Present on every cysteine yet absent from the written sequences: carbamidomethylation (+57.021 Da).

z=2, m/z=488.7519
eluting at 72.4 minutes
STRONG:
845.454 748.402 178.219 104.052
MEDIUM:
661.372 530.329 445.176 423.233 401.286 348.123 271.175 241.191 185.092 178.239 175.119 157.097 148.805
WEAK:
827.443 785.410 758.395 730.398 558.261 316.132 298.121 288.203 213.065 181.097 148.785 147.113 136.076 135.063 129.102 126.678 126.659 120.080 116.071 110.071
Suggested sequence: MPSMEILR
Certainty: 0.99
Modified residues: none | Precursor error: +1.1 ppm | Intensity explained: 62% | Backbone bonds with an ion: 7 of 7 | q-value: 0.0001 | Measured neutral mass: 975.489 Da | Stretches of unproven order: none
What each peak is: 104.052 is M immonium | 157.097 is internal-PS-CO | 175.119 is y1 | 185.092 is internal-PS | 271.175 is y2-NH3 | 288.203 is y2 | 298.121 is b3-H2O | 316.132 is b3 | 348.123 is internal-SME | 401.286 is y3 | 423.233 is y7²⁺ | 445.176 is internal-PSME | 530.329 is y4 | 558.261 is internal-PSMEI | 661.372 is y5 | 730.398 is y6-H2O | 748.402 is y6 | 827.443 is y7-H2O | 845.454 is y7

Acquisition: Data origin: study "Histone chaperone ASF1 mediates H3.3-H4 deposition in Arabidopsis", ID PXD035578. Taxonomy: Arabidopsis thaliana. Cleavage enzyme: trypsin. The method of fragmentation was HCD.